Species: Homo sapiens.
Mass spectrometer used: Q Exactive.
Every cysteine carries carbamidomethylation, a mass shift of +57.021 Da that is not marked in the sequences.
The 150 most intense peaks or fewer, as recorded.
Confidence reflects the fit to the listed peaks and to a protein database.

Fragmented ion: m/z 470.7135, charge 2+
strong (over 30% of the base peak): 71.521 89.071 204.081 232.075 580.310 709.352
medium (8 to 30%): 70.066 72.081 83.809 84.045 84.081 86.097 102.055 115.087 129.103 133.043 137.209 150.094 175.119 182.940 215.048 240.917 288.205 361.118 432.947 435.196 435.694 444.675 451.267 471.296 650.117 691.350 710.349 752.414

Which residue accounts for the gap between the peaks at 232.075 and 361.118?
The residue mass of glutamate (E) is 129.043, which matches the gap of 129.043.

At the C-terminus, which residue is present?
That is arginine (R).

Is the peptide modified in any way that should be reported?
Modifications to report: none.

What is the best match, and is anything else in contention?
#1 ACEEYLR (99%)

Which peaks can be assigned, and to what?
84.045 immonium E-H2O | 86.097 immonium L/I | 102.055 immonium E | 133.043 immonium C(cam) | 175.119 y1 | 204.081 a2 | 232.075 b2 | 288.205 y2 | 361.118 b3 | 435.196 y6 2+ | 435.694 y6 2+ iso1 | 451.267 y3 | 580.310 y4 | 709.352 y5 | 710.349 y5 iso1